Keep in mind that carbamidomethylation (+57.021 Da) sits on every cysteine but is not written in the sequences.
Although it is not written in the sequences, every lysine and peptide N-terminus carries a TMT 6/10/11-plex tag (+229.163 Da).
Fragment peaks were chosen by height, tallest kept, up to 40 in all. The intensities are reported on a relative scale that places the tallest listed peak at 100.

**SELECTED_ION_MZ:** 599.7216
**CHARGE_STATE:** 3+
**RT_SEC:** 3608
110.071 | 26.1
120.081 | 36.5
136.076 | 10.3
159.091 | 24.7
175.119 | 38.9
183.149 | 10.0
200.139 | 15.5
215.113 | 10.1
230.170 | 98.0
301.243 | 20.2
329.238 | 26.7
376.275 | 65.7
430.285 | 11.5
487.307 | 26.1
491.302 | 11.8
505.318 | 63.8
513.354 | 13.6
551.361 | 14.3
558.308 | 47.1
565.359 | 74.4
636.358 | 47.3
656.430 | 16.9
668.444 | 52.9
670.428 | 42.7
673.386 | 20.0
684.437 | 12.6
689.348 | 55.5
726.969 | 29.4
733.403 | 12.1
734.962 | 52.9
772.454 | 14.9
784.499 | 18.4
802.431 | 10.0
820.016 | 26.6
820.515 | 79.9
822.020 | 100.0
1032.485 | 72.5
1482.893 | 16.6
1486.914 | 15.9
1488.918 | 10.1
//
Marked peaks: 175.12: y1 +R, 668.44: y6, 513.35: y7(2+) +K, 684.44: y10(2+) +GWV, 734.96: y11(2+) +T, 329.24: b1 +V, 430.29: b2 +T, 487.31: b3 +G, 673.39: b4 +W, 772.45: b5 +V, 565.36: b6(2+) +K, 670.43: b8(2+) +PI, 726.97: b9(2+) +I, 215.11: y2-NH3, 301.24: a1, 159.09: immonium W, 230.17: whole tag
ID: VTGWVKPIIIGR [high, 99%]
Elemental formula: C80[13C]8H147N19[15N]2O18; Monoisotopic mass: 1796.1442 Da; Precursor mass error: -0.7 ppm; Intensity explained: 42%; Protein: Isocitrate dehydrogenase [NADP] cytoplasmic (Idh1, O88844); Specificity: one end was not made by the enzyme; Residues the ladder does not order: P7-I8, I10-G11

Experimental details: The sample derives from Mus musculus. Recorded for this sample: strain: C57BL/6N; sex: male and female mixed in TMT set. The protease used was trypsin. MS instrument: Orbitrap Exploris 240 | fragmentation: HCD.